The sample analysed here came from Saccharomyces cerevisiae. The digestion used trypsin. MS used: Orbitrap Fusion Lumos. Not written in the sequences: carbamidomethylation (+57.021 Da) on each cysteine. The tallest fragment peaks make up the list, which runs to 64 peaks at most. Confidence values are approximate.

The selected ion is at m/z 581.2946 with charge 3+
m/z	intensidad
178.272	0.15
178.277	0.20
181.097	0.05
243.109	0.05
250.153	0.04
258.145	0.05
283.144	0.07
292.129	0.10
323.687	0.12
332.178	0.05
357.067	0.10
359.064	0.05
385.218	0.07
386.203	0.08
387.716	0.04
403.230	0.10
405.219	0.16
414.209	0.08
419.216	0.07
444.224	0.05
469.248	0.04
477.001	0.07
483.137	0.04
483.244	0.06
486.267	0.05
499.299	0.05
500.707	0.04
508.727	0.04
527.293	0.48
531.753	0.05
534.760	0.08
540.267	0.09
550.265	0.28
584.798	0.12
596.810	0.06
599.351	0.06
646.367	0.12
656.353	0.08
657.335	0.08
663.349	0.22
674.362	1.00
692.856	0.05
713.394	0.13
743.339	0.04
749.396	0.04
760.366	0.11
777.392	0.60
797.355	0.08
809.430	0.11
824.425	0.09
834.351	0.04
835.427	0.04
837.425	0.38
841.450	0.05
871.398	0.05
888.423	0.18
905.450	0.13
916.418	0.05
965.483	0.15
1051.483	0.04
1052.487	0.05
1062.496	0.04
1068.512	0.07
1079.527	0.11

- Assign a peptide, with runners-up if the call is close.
  QREIFYQNLM[Oxidation]QQK
Match confidence: 0.99

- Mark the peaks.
  y_3+ at 403.23; y_4+ at 550.27; y_5+ at 663.35; y_5++ at 332.18; y_6+ at 777.39; y_7+ at 905.45; y_8+ at 1068.51; y_8++ at 534.76; b_3+ at 414.21; b_4+ at 527.29; b_5+ at 674.36; b_6+ at 837.43; b_6++ at 419.22; b_7+ at 965.48; b_7++ at 483.24; b_8+ at 1079.53; b_8++ at 540.27; b_9++ at 596.81; y_2-NH3+ at 258.15; y_3-H2O+ at 385.22; y_3-NH3+ at 386.20; y_4-CH4SO+ at 486.27; y_5-CH4SO+ at 599.35; y_6-CH4SO+ at 713.39; y_6-NH3+ at 760.37; y_7-CH4SO+ at 841.45; y_7-NH3+ at 888.42; y_8-NH3+ at 1051.48; b_5-H2O+ at 656.35; b_5-NH3+ at 657.34; b_8-NH3+ at 1062.50; b_8-NH3++ at 531.75; a_4+ at 499.30; a_5+ at 646.37; a_6+ at 809.43; internal QN at 243.11; internal YQ at 292.13; y_8-NH3+ M+1 at 1052.49